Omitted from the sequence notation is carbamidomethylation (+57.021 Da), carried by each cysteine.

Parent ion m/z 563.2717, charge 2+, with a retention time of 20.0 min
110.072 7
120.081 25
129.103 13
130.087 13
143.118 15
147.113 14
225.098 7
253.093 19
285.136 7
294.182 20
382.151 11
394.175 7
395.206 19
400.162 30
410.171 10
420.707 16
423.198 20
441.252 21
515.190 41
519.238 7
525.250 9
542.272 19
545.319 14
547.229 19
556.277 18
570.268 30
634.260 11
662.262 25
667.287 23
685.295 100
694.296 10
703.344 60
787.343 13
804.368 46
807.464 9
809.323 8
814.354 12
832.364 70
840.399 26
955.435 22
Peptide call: GLDHFDFFK
Chance of being right: 0.99
Also possible: none in contention
Mass error: -0.2 ppm | Intensity explained: 86% | Cleavages seen: 7 of 8 | Measured neutral mass: 1124.529 Da | Order taken from the database: G1-L2
Fragment annotation: 685.295 [b6], 832.364 [b7], 703.344 [y5], 804.368 [a7], 515.190 [internal DHFD], 400.162 [internal DHF], 570.268 [b5], 840.399 [y6], 120.081 [Imm-F], 667.287 [b6-18], 955.435 [y7], 441.252 [y3], 294.182 [y2], 423.198 [b4], 253.093 [internal DH], 542.272 [a5], 547.229 [internal HFDF], 395.206 [a4], 556.277 [y4], 420.707 [y6^2+], 143.118 [a2], 147.113 [y1], 129.103 [y1-18], 130.087 [y1-17], 814.354 [b7-18], 410.171 [internal FDF], 285.136 [internal HF], 110.072 [Imm-H], 225.098 [internal DH-28]

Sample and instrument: Species listed for the study: Toxoplasma gondii RH and Toxoplasma gondii PRU. Conditions of this sample: genotype: HA-Flag-tagged MORC, ku80 knockout; material: parasite cell extract, affinity purified eluate gel band; treatment: anti-FLAG pull-down of MORC. Digestion: trypsin.